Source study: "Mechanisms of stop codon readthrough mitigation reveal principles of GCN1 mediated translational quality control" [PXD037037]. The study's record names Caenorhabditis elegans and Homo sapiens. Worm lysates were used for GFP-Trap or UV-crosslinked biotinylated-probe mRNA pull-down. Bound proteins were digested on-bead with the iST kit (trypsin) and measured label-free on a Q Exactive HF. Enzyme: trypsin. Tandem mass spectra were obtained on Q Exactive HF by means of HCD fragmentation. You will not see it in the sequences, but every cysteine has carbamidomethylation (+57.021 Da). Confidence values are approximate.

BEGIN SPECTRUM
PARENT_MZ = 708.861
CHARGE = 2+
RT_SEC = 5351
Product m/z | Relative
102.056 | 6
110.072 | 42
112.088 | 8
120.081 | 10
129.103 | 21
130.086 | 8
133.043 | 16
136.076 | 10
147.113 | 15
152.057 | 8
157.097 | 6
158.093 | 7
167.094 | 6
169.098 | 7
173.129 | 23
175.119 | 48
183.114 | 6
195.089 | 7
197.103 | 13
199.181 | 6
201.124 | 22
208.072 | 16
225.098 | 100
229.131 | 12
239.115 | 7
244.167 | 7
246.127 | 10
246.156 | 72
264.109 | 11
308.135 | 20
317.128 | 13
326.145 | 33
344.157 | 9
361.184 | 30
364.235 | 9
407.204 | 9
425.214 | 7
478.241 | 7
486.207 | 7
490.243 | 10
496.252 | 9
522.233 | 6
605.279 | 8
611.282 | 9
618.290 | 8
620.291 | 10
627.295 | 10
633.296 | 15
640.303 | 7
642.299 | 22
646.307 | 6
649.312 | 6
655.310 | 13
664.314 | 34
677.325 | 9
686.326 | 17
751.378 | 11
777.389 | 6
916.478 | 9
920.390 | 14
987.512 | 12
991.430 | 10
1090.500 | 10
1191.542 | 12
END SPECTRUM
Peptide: GVCLAGVNDISSPK [fairly high]
PTMs: only the fixed ones; Calculated mass: 1415.7079 Da; Share of listed intensity explained: 11%; Backbone bonds with an ion: 6 of 13; Source protein: Calcineurin-like phosphoesterase domain-containing protein (CELE_T23G7.2, Q22704); Position in protein: 318-331; Protein's organism: Caenorhabditis elegans; Observed mass: 1415.707 Da; Stretches of unproven order: G1-V2, G6-S12
Interpreted peaks: a2 = 129.10, y1-17 = 130.09, imm(C(cam)) = 133.04, y1 = 147.11, b2 = 157.10, y2 = 244.17, b3 = 317.13, y9 = 916.48, y10 = 987.51